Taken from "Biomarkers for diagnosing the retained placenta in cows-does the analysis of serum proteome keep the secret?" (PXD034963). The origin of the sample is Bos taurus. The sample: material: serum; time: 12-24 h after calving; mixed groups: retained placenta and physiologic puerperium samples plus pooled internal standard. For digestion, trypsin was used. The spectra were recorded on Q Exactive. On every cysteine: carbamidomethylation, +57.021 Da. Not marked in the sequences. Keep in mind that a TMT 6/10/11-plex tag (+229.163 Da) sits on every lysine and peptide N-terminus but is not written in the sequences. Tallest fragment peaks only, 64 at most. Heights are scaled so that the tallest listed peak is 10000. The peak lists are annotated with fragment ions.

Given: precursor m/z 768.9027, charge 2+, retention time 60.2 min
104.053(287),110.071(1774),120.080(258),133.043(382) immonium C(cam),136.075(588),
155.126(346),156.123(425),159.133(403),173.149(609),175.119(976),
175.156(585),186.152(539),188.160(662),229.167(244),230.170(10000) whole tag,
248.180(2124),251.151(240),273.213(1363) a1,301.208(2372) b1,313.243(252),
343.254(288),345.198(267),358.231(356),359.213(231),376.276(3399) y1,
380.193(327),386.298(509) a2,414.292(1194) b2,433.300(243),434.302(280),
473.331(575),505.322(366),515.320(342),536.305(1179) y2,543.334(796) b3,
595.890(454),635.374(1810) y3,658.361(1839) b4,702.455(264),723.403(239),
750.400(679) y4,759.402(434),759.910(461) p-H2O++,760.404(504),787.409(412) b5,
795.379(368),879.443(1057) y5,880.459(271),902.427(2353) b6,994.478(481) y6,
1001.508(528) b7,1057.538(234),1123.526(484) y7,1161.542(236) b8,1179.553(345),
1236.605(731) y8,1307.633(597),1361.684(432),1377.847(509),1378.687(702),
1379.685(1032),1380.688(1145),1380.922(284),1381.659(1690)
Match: ALEDEDVCK
Certainty: 99%
Modified residues: only the fixed ones | Elemental formula: C59[13C]8H111N13[15N]2O23S | Share of listed intensity explained: 58% | Backbone bonds with an ion: 8 of 8 | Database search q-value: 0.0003 | Source protein: Selenoprotein P (SELENOP, P49907) | Protein positions: 179-187 | Species: Bos taurus | Observed mass: 1535.791 Da | Residues whose order the peaks leave open: none